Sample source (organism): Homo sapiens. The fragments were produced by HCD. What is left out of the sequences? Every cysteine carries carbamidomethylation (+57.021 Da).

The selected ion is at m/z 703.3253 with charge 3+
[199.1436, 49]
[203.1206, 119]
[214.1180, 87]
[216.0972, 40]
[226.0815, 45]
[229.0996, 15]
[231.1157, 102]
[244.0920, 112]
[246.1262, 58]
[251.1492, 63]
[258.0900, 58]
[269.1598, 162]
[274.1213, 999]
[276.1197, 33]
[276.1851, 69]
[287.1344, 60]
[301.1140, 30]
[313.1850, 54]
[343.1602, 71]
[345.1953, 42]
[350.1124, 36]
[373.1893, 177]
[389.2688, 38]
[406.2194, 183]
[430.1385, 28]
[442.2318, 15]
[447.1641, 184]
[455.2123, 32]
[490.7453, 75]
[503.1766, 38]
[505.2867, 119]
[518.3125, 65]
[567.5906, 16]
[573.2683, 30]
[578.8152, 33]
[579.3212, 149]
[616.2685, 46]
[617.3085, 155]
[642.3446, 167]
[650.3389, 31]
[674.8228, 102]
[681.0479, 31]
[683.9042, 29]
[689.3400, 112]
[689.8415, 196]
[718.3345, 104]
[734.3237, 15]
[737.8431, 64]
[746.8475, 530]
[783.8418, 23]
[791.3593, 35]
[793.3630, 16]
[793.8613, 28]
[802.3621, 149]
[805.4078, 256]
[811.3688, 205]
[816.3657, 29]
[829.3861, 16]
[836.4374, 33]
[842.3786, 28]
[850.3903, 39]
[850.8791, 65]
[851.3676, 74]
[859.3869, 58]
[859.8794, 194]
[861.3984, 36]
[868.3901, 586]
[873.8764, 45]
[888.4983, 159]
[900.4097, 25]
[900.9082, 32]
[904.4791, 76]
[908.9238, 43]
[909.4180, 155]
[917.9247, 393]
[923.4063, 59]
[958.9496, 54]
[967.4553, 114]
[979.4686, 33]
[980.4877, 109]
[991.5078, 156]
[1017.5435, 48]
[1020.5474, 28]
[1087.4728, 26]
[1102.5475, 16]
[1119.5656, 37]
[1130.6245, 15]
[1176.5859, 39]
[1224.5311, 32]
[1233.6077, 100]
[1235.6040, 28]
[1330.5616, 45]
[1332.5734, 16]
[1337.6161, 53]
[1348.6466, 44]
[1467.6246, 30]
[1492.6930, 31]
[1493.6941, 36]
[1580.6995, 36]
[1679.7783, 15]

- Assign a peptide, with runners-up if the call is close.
  #1 [+43.0058]-MVVNEGSDGGQSVYHVHLH	0.99

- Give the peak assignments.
  199.1436 (int VV); 214.1180 (int VN); 216.0972 (int QS); 226.0815 (int NE-H2O); 244.0920 (int NE); 246.1262 (a2); 251.1492 (y2-H2O); 269.1598 (y2); 274.1213 (b2); 301.1140 (int NEG); 313.1850 (int VVN); 343.1602 (int VNE); 345.1953 (a3); 373.1893 (b3); 406.2194 (y3); 442.2318 (int VVNE); 505.2867 (y4); 616.2685 (b5); 617.3085 (y11²⁺); 642.3446 (y5); 674.8228 (y12²⁺); 718.3345 (y13²⁺); 737.8431 (y14-H2O²⁺); 746.8475 (y14²⁺); 802.3621 (y15-H2O²⁺); 805.4078 (y6); 811.3688 (y15²⁺); 859.3869 (y16-H2O²⁺); 859.8794 (y16-NH3²⁺); 868.3901 (y16²⁺); 904.4791 (y7); 908.9238 (y17-H2O²⁺); 909.4180 (y17-NH3²⁺); 917.9247 (y17²⁺); 958.9496 (y18-NH3²⁺); 967.4553 (y18²⁺); 991.5078 (y8); 1102.5475 (y9-NH3); 1119.5656 (y9); 1176.5859 (y10); 1233.6077 (y11); 1348.6466 (y12); 1492.6930 (y14); 1493.6941 (y14 M+1)

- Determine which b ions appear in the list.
  b2, b3 and b5.

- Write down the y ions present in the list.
  y2, y3, y4, y5, y6, y7, y8, y9, y10, y11, y12, y13, y14, y15, y16, y17 and y18.